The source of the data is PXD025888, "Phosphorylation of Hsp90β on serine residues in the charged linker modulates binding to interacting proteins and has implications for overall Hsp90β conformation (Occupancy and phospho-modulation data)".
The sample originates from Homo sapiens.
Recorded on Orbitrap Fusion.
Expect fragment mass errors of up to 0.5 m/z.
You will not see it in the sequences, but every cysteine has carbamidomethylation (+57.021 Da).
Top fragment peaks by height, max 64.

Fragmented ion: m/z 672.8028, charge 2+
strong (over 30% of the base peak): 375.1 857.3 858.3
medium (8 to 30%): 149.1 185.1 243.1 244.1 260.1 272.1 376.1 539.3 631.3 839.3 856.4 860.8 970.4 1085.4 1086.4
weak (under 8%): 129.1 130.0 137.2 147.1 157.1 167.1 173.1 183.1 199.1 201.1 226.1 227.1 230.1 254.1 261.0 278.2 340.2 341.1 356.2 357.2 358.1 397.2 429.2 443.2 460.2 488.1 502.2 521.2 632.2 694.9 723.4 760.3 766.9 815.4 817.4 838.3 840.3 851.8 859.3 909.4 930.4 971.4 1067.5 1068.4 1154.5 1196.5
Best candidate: MQDIPEETESR[Label:13C(6)15N(4)] - very strong
Explained intensity: 68% | Backbone bonds with an ion: 8 of 10 | Organism: Homo sapiens | Order taken from the database: M1-Q2, T8-E9
Annotation:
| m/z | ion |
|---|---|
| 167.1 | y(1)-H2O |
| 185.1 | y(1) |
| 243.1 | b(2)-NH3 |
| 254.1 | y(2)-H2O |
| 260.1 | b(2) |
| 272.1 | y(2) |
| 358.1 | b(3)-NH3 |
| 375.1 | b(3) |
| 376.1 | b(3) 13C |
| 429.2 | y(7)²⁺ |
| 460.2 | a(4) |
| 488.1 | b(4) |
| 502.2 | y(4) |
| 631.3 | y(5) |
| 632.2 | y(5) 13C |
| 760.3 | y(6) |
| 815.4 | a(7) |
| 839.3 | y(7)-H2O |
| 857.3 | y(7) |
| 858.3 | y(7) 13C |
| 970.4 | y(8) |
| 971.4 | y(8) 13C |
| 1067.5 | y(9)-H2O |
| 1085.4 | y(9) |
| 1086.4 | y(9) 13C |
| 1196.5 | y(10)-NH3 |